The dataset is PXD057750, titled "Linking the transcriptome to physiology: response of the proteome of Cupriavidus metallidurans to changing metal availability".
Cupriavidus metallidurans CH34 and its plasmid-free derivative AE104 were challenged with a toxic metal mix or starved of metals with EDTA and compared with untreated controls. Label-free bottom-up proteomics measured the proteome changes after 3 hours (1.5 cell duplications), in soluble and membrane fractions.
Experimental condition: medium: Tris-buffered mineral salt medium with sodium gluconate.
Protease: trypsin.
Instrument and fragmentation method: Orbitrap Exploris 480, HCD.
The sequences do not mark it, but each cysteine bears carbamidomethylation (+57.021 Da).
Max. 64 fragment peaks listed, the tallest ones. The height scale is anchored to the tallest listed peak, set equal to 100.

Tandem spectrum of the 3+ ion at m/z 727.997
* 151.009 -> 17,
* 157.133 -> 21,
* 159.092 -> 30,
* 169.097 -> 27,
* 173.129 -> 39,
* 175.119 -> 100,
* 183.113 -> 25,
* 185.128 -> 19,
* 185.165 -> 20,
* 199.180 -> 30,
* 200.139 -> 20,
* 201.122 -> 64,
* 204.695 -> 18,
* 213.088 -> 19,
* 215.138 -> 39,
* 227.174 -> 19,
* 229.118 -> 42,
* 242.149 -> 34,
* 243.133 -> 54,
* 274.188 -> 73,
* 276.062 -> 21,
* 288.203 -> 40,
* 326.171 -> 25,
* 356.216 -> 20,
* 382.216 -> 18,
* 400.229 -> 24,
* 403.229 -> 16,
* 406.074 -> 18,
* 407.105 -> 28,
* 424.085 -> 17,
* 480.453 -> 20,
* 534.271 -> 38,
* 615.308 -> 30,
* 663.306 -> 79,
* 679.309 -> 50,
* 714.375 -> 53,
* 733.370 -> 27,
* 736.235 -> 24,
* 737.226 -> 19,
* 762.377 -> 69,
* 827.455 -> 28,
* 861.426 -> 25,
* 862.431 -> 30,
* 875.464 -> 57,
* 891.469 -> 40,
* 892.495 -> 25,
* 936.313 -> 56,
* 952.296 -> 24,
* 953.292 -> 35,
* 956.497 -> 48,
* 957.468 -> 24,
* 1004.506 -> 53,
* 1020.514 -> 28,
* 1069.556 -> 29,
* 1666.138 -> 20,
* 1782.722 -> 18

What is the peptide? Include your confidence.
* CDM(+15.99)VDDAELLELVEMEVR, probability 0.99

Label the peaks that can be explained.
mz,ion
175.12,y1
274.19,y2
403.23,y3
534.27,y4
663.31,y5
762.38,y6
875.46,y7
1004.51,y8
276.06,b2
952.30,b8
356.22,int ELL

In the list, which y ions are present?
y1, y2, y3, y4, y5, y6, y7 and y8.

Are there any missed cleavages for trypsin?
Missed cleavages: none.

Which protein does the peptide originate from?
Elongation factor Tu (tuf1, Q1LI13), residues 138 to 155.

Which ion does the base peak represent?
The ion y1 accounts for m/z 175.119: the last residue (R), charge 1+.